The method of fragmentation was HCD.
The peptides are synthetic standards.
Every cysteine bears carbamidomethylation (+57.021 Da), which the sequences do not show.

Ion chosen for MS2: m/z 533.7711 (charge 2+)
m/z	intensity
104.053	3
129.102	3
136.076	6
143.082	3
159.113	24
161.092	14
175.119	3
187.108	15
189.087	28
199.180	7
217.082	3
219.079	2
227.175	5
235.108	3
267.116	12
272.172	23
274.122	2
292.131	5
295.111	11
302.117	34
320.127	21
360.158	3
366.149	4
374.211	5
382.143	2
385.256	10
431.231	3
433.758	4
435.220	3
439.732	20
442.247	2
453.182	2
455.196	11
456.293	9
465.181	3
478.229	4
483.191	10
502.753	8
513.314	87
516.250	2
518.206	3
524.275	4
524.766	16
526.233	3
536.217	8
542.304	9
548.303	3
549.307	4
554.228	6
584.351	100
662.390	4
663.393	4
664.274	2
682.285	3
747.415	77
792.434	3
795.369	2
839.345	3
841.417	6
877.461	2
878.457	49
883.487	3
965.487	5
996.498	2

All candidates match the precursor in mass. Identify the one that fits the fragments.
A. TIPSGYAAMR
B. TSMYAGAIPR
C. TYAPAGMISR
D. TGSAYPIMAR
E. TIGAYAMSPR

Answer: B
Count of matched b and y ions: 2 for A, 17 for B, 2 for C, 2 for D and 4 for E.

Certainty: 99%
Peak labels: 104.053 (imm. M), 136.076 (imm. Y), 161.092 (a2), 175.119 (y1), 189.087 (b2), 219.079 (internal SM), 235.108 (internal YA), 267.116 (internal MY-CO), 272.172 (y2), 292.131 (a3), 295.111 (internal MY), 302.117 (b3-H2O), 320.127 (b3), 366.149 (internal MYA), 374.211 (y7²⁺), 382.143 (internal SMY), 385.256 (y3), 439.732 (y8²⁺), 453.182 (internal SMYA), 455.196 (a4), 456.293 (y4), 465.181 (b4-H2O), 483.191 (b4), 513.314 (y5), 524.766 (precursor-H2O²⁺), 526.233 (a5), 536.217 (b5-H2O), 554.228 (b5), 584.351 (y6), 664.274 (b7-H2O), 682.285 (b7), 747.415 (y7), 795.369 (b8), 878.457 (y8), 965.487 (y9)